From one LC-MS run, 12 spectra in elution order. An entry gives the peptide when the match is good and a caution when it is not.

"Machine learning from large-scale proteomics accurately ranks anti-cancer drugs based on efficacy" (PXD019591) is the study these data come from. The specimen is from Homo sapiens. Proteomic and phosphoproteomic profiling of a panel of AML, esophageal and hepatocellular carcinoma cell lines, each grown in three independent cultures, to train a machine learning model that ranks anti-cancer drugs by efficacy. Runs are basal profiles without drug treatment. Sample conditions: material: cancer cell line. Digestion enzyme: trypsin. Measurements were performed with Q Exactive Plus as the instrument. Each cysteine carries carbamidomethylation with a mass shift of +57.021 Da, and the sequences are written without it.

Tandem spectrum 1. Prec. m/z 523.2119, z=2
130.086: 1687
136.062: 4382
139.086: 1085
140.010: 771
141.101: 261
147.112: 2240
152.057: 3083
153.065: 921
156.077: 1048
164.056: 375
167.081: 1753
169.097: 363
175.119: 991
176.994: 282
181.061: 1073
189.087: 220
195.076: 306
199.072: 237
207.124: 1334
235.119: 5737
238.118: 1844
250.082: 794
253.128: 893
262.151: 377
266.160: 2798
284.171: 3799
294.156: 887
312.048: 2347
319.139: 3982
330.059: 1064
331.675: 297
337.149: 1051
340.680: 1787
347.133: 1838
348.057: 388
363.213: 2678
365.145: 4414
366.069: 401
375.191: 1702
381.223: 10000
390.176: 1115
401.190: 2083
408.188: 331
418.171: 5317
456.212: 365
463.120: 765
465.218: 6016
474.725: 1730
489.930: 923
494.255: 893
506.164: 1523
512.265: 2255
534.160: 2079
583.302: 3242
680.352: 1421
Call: [Gln->pyro-Glu]-QSS[Phospho]PAMPHK - very high, 98%
Explained peaks:
y3: 381.223
b4-98: 365.145
y2: 284.171
y5: 583.302
y2-18: 266.160
y3-18: 363.213
y4: 512.265
y1: 147.112
b5: 534.160
y6^2: 340.680
y7-98^2: 375.191
y1-17: 130.086
a5: 506.164
y6: 680.352
b2-18: 181.061
y4-18: 494.255
b4: 463.120
b3: 366.069
b3-18: 348.057
b2: 199.072

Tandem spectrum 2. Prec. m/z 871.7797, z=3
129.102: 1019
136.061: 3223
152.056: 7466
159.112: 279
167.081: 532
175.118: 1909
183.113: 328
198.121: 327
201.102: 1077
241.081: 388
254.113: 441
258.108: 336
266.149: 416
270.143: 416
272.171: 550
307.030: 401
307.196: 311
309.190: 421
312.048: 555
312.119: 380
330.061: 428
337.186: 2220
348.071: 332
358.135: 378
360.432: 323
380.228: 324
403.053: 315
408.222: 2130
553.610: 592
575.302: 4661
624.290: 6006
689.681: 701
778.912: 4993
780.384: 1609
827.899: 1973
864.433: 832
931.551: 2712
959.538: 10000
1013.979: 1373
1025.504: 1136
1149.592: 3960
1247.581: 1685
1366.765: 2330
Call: AAPRPAPVAQPPAAAPPS[Phospho]AVGSSAAAPR - low, 55% or AAPRPAPVAQPPAAAPPSAVGS[Phospho]SAAAPR - very low, 20% or AAPRPAPVAQPPAAAPPSAVGSS[Phospho]AAAPR - very low, 15%
Explained peaks for the first candidate:
b10: 959.538
y13^2: 624.290
y18-98^2: 778.912
y13-98^2: 575.302
y13-98: 1149.592
a10: 931.551
b15: 1366.765
int(PPAA): 337.186
y9^2: 408.222
y18^2: 827.899
y1: 175.118
y13: 1247.581
y22^2: 1025.504
b18^2: 864.433
y2: 272.171
int(PAP): 266.149

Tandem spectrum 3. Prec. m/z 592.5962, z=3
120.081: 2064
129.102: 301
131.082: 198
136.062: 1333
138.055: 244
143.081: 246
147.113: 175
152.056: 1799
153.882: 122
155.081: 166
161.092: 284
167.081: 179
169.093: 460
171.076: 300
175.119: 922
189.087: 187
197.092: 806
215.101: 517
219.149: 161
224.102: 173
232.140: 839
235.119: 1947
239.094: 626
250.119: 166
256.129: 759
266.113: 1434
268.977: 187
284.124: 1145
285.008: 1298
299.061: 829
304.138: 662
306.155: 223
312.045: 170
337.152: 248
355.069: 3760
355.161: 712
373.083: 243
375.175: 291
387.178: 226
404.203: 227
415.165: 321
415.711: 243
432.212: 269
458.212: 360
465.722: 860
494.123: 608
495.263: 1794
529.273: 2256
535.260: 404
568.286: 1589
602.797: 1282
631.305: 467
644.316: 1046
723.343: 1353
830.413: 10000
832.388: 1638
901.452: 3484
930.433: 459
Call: [Acetyl]-ATSATS[Phospho]PHAPGFPAEGR - high, 95%
Explained peaks:
y8: 830.413
y9: 901.452
y5: 529.273
F immonium: 120.081
int(PH): 235.119
y11^2: 568.286
y12-98^2: 602.797
b3-18: 284.124
y1: 175.119
y2: 232.140
b2-18: 197.092
b4-18: 355.161
b2: 215.101
int(TS-18): 171.076
int(TS-28): 161.092
y8^2: 415.711
int(PHA): 306.155
int(TS): 189.087
int(PG): 155.081

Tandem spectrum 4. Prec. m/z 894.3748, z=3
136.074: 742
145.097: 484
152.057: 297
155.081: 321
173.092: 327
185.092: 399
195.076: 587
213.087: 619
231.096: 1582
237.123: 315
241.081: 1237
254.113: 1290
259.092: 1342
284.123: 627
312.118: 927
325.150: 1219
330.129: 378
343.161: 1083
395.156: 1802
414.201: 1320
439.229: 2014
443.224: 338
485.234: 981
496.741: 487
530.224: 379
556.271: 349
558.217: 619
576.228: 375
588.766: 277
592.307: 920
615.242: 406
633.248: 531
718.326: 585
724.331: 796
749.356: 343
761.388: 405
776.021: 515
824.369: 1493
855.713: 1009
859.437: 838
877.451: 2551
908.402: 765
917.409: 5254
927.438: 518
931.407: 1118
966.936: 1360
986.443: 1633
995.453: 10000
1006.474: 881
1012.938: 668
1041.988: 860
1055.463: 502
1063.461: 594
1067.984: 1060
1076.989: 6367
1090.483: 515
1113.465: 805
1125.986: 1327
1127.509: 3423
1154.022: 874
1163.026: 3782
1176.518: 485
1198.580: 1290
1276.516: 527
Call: EEATYGVWAERDS[Phospho]DDERPSFGGK - very high, 99%
Explained peaks:
y18-98^2: 995.453
y19-98^2: 1076.989
y16-98^2: 917.409
y21-98^2: 1163.026
y20-98^2: 1127.509
y8: 877.451
y8^2: 439.229
a2: 231.096
y15-98^2: 824.369
y17-98^2: 966.936
b2: 259.092
y19^2: 1125.986
b2-18: 241.081
b3-18: 312.118
y6: 592.307
y8-18: 859.437
y13-98^2: 724.331
Y immonium: 136.074
b6-18: 633.248
y10-17: 1090.483
y9^2: 496.741
int(AT-28): 145.097
int(PS): 185.092
b3: 330.129
b5-18: 576.228
int(AT): 173.092
int(AT-18): 155.081
y11-98^2: 588.766

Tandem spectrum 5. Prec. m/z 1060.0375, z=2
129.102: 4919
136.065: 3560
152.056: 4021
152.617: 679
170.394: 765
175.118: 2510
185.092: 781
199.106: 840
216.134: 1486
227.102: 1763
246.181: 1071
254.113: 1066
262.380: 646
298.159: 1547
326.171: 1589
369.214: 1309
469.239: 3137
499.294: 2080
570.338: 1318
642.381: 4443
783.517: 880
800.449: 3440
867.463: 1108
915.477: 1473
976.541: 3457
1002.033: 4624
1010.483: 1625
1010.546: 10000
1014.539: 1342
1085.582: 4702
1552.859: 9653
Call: S[Phospho]PSSKPSLAVAVDSAPEVAVK - moderate, 80% or SPS[Phospho]SKPSLAVAVDSAPEVAVK - very low, 5%
Explained peaks for the first candidate:
y16: 1552.859
y1-18: 129.102
y11: 1085.582
y6: 642.381
y20^2: 976.541
y8: 800.449
b5-98: 469.239
int(PE): 227.102
int(PEV): 326.171
int(SK): 216.134
y9: 915.477
y10: 1014.539
int(PSLA): 369.214
y2: 246.181
b3-98: 254.113
int(PE-28): 199.106
int(PS): 185.092

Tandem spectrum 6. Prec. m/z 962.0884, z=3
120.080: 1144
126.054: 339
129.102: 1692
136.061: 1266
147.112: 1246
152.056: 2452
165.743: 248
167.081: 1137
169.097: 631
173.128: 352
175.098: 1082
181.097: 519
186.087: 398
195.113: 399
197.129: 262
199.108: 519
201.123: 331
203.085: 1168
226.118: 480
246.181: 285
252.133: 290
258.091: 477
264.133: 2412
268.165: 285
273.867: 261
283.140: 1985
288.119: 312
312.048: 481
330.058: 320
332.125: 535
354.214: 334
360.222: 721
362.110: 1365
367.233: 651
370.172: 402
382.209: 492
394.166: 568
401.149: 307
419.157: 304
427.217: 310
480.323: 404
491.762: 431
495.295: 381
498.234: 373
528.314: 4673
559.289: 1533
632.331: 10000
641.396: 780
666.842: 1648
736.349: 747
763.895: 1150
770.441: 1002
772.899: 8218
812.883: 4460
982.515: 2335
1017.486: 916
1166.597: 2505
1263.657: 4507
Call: MAESPCSPSGQQPPS[Phospho]PPSPDELPANVK - high, 85% or MAESPCS[Phospho]PSGQQPPSPPSPDELPANVK - very low, 10%
Explained peaks for the first candidate:
y12^2: 632.331
y5: 528.314
y12: 1263.657
y15^2: 812.883
y11: 1166.597
y9: 982.515
int(PAN): 283.140
y1-18: 129.102
y13-98^2: 666.842
int(PPS[Phospho]): 362.110
y1: 147.112
b2: 203.085
y15-98^2: 763.895
y7: 770.441
y6: 641.396
y3: 360.222
int(PA): 169.097
b3: 332.125
int(PANV): 382.209
int(QP): 226.118
int(PC): 258.091
y9^2: 491.762
int(PSGQ): 370.172
int(PP): 195.113
int(GQ): 186.087
int(AES): 288.119
b4-18: 401.149
b4: 419.157
y2: 246.181

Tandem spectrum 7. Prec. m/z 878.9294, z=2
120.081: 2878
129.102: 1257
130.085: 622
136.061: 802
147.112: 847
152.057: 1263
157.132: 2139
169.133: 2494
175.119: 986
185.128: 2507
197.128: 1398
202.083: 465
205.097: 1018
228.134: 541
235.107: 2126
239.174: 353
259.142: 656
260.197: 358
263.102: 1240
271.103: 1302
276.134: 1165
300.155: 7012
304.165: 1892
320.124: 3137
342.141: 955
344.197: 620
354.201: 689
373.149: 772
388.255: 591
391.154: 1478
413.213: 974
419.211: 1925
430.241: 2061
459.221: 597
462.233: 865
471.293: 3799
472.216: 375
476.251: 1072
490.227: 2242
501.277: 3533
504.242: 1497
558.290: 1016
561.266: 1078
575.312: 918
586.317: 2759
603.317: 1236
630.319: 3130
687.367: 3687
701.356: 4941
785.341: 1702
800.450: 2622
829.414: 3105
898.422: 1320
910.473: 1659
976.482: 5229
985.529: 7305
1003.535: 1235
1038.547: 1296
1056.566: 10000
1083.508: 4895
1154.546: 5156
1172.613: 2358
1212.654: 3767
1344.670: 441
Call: LADFGVAGQLTDT[Phospho]QIK - very high, 99%
Explained peaks:
y10-98: 1056.566
y9-98: 985.529
b3: 300.155
y10: 1154.546
y9: 1083.508
y4-98: 471.293
y12-98: 1212.654
y6-98: 687.367
int(DFG): 320.124
F immonium: 120.081
y5-98: 586.317
y7-98: 800.450
b2: 185.128
a2: 157.132
int(DF-28): 235.107
int(FGV): 304.165
y6: 785.341
b5: 504.242
y7: 898.422
y1-18: 129.102
int(DF): 263.102
b6: 603.317
a5: 476.251
int(FG): 205.097
y1: 147.112
y1-17: 130.085
y3: 388.255
int(GVA): 228.134
y2: 260.197

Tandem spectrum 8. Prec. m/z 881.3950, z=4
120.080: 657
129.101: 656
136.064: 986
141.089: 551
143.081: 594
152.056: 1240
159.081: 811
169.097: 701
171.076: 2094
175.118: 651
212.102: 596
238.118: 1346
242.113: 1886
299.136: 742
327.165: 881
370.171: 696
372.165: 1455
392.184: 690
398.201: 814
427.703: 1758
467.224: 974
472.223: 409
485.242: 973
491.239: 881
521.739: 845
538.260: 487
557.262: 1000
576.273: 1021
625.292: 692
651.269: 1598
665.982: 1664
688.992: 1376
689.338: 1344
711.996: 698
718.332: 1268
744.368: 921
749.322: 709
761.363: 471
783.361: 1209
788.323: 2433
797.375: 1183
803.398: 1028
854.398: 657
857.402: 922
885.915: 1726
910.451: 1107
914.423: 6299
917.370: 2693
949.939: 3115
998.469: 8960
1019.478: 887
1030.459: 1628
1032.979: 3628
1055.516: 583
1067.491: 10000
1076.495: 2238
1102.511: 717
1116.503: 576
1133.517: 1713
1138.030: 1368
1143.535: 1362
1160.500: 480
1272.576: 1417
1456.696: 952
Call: STAPSAAASASASAAASS[Phospho]PAGGGAEALELLEHCGVCR - low, 60% or S[Phospho]TAPSAAASASASAAASSPAGGGAEALELLEHCGVCR - very low, 10% or STAPSAAAS[Phospho]ASASAAASSPAGGGAEALELLEHCGVCR - very low, 5%
Explained peaks for the first candidate:
y19^2: 998.469
y17^2: 914.423
y20-98^2: 1032.979
y18^2: 949.939
y7: 917.370
y6: 788.323
y21-98^2: 1076.495
b2-18: 171.076
b3-18: 242.113
y16^2: 885.915
y19^3: 665.982
y8: 1030.459
y5: 651.269
y10: 1272.576
y9: 1143.535
b10-18: 797.375
y12: 1456.696
y15^2: 857.402
int(APSA): 327.165
y4: 491.239
int(PSAAA): 398.201
int(AP): 169.097
y1: 175.118
int(AA): 143.081

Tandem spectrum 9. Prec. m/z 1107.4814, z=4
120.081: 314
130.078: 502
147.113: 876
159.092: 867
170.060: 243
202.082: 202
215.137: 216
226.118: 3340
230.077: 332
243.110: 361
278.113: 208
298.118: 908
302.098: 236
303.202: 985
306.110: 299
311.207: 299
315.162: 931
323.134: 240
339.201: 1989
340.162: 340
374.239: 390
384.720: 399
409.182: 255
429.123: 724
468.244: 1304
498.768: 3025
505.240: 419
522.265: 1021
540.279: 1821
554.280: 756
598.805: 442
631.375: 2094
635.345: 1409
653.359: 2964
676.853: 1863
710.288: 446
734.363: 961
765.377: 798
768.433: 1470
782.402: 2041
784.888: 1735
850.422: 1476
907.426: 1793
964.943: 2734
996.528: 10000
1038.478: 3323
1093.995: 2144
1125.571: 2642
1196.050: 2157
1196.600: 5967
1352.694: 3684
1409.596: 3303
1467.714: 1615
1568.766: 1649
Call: LSNPQIEWQNSTIDS[Phospho]EDGEQFDNMTDGVAEPMHGSLAGVK - moderate, 65% or LSNPQIEWQNS[Phospho]TIDSEDGEQFDNMTDGVAEPMHGSLAGVK - very low, 20% or LSNPQIEWQNST[Phospho]IDSEDGEQFDNMTDGVAEPMHGSLAGVK - very low, 10%
Explained peaks for the first candidate:
y10: 996.528
y12: 1196.600
y14: 1352.694
int(PQ): 226.118
y20^2: 1038.478
y38^3: 1409.596
y10^2: 498.768
b6: 653.359
y19^2: 964.943
y11: 1125.571
y21-17^2: 1093.995
y7: 631.375
b7: 782.402
int(PQI): 339.201
y14^2: 676.853
b5: 540.279
y18^2: 907.426
y16^2: 784.888
y16: 1568.766
y15: 1467.714
y8: 768.433
b6-18: 635.345
int(PQIE): 468.244
b5-18: 522.265
y3: 303.202
y15^2: 734.363
b3: 315.162
y1: 147.113
W immonium: 159.092
b7-17: 765.377
y11-18^2: 554.280
y12^2: 598.805
y8^2: 384.720
y4: 374.239
int(QN): 243.110
int(NPQ): 340.162
int(DN): 230.077
F immonium: 120.081
int(EDG): 302.098
int(TI): 215.137
int(SN): 202.082

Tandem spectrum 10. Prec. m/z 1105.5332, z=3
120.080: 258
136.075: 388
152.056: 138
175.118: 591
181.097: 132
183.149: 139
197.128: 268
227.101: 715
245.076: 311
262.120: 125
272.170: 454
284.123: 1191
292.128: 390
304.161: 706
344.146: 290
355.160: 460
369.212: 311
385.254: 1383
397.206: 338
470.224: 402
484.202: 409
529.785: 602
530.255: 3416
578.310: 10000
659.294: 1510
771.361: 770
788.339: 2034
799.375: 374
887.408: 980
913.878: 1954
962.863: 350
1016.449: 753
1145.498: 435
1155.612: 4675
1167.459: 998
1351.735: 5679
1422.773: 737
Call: LTDPKEDPIY[Phospho]DEPEGLAPVPPQGLYDLPR - moderate, 80% or LT[Phospho]DPKEDPIYDEPEGLAPVPPQGLYDLPR - very low, 10%
Explained peaks for the first candidate:
y10^2: 578.310
y12: 1351.735
y10: 1155.612
b13-18^2: 788.339
y3: 385.254
int(PEG): 284.123
y13: 1422.773
int(EP): 227.101
y9^2: 529.785
y1: 175.118
y2: 272.170
int(DPKE): 470.224
Y immonium: 136.075
b7: 799.375
int(PEGL): 397.206
int(ED): 245.076
b2-18: 197.128

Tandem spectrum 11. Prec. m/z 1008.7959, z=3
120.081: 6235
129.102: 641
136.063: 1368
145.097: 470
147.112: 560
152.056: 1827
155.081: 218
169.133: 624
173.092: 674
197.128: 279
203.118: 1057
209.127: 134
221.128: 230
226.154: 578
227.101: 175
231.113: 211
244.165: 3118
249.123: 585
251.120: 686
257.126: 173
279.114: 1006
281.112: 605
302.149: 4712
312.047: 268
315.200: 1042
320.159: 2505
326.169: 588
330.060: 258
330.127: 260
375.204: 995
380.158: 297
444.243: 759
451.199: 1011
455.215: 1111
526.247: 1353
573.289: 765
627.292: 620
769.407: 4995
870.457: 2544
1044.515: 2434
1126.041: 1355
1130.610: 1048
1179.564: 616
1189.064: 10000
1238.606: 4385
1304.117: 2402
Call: ATFMVGS[Phospho]YGPRPEEYEFLTPVEEAPK - very high, 99%
Explained peaks:
y21-98^2: 1189.064
F immonium: 120.081
y7: 769.407
b3-18: 302.149
y22-98^2: 1238.606
y2: 244.165
y8: 870.457
b3: 320.159
y18^2: 1044.515
y23-98^2: 1304.117
y19^2: 1126.041
int(PVEEA): 526.247
int(PVEE): 455.215
y10: 1130.610
y3: 315.200
b4: 451.199
int(FM): 279.114
y5: 573.289
y4: 444.243
int(FM-28): 251.120
b2: 173.092
y1-18: 129.102
int(PV-28): 169.133
int(PVE): 326.169
int(TF): 249.123
y2-18: 226.154
y1: 147.112
a2: 145.097
int(PV): 197.128
int(EEA): 330.127
int(TF-28): 221.128
b2-18: 155.081
int(TF-18): 231.113
int(PE): 227.101

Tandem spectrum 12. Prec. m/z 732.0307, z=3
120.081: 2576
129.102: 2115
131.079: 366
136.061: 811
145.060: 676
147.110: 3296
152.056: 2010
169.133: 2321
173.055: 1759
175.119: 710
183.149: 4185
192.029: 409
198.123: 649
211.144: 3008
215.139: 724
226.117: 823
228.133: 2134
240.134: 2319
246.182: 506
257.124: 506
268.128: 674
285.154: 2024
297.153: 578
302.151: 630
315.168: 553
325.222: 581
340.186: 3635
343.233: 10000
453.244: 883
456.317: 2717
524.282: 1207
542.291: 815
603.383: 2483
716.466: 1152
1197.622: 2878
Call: ASVQGVPLESS[Phospho]NNDIFLPVK - low, 45% or ASVQGVPLES[Phospho]SNNDIFLPVK - low, 40% or AS[Phospho]VQGVPLESSNNDIFLPVK - very low, 5%
Explained peaks for the first candidate:
y3: 343.233
int(PL-28): 183.149
int(PLE): 340.186
y1: 147.110
int(PL): 211.144
y4: 456.317
F immonium: 120.081
y5: 603.383
b3-18: 240.134
int(VQ): 228.133
y1-18: 129.102
int(VQG): 285.154
b6-18: 524.282
y6: 716.466
b6: 542.291
y3-18: 325.222
y2: 246.182
a2: 131.079